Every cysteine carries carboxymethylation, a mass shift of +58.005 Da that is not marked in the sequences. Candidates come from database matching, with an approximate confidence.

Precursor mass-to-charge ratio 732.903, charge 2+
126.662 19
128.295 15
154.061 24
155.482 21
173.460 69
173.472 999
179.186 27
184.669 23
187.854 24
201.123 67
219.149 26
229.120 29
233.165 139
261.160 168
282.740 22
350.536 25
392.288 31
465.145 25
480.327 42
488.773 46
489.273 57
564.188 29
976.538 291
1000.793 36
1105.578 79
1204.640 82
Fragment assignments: 976.538: y8+, 488.773: y8++, 1105.578: y9+ +E, 1204.640: y10+ +V, 261.160: b2+ +LF, 489.273: b4+ +VE, 233.165: a2+
Best candidate: LFVEPLEEFLTK
Probability correct: 0.90
Could also be: n/a
PTMs: none
Elemental formula: C71H109N13O20
Explained intensity: 36%
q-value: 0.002
Observed mass: 1463.791 Da
Order not fixed by the main ion series: L1-F2, P5-K12

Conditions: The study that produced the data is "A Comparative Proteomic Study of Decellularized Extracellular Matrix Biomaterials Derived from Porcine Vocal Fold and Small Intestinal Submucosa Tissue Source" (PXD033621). The sample analysed here came from Sus scrofa. The sample: material: vocal fold; treatment: native (not decellularized). Proteins were digested with trypsin. Source instrument: Orbitrap Fusion.